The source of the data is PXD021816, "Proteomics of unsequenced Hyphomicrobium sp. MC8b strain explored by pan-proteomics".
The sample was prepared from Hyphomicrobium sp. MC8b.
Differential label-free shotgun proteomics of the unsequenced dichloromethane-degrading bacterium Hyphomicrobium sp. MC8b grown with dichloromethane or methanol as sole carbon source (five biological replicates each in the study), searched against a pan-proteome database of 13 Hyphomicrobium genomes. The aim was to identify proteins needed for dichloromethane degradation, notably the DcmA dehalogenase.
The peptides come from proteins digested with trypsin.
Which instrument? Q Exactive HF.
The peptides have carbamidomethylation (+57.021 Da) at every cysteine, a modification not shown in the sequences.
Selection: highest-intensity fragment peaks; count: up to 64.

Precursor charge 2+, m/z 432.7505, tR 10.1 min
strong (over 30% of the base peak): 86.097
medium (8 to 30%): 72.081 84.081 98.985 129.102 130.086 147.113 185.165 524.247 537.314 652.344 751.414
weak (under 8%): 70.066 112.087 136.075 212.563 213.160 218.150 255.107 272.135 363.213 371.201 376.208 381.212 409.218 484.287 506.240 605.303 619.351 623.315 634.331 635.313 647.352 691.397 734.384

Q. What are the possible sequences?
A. LVDRYAK
Match probability: 0.99

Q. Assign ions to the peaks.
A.
86.097 immonium L/I
185.165 a2
72.081 immonium V
84.081 immonium K-NH3
652.344 y5
130.086 y1-NH3
129.102 y1-H2O
751.414 y6
147.113 y1
537.314 y4
484.287 b4
272.135 DR internal
218.150 y2
381.212 y3
647.352 b5
734.384 y6-NH3
634.331 y5-H2O
635.313 y5-NH3
213.160 b2
136.075 immonium Y
371.201 VDR internal
112.087 immonium R-NH3
376.208 y6 2+

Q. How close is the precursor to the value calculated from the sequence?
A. The expected m/z is 432.7505, making the error -0.1 ppm.

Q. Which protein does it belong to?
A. (R)-ethylmalonyl-CoA mutase (SAMN04488557_0097, A0A1I7MTN2, Hyphomicrobium facile), residues 661 to 667.

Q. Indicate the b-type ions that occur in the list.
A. b2, b4 and b5.

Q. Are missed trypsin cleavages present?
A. The chain stayed uncut after R4, which makes 1.